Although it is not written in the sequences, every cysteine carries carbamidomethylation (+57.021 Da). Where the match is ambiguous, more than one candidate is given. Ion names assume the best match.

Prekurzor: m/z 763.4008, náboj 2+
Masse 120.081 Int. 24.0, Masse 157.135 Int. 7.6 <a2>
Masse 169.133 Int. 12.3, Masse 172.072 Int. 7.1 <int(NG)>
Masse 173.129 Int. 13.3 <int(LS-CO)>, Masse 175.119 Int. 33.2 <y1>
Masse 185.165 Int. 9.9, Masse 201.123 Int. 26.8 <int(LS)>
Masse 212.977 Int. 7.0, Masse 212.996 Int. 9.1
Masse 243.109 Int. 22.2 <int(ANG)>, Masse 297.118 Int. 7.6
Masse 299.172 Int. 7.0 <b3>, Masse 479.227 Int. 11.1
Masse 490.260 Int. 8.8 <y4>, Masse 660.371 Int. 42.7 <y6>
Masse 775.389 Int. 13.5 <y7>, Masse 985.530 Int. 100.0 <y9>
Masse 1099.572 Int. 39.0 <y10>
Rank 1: LANGANPLDGLSIDR
Match confidence: 0.50
Runners-up: LANGANPLDGISIDR (confidence 0.50)
I/L variants: identical fragment masses.
Precursor neutral mass: 1524.787 Da

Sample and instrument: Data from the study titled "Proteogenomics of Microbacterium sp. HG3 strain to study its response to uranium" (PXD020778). Organism: Microbacterium sp. Recorded for this sample: strain: HG3. Digested with trypsin. Source instrument: Q Exactive HF.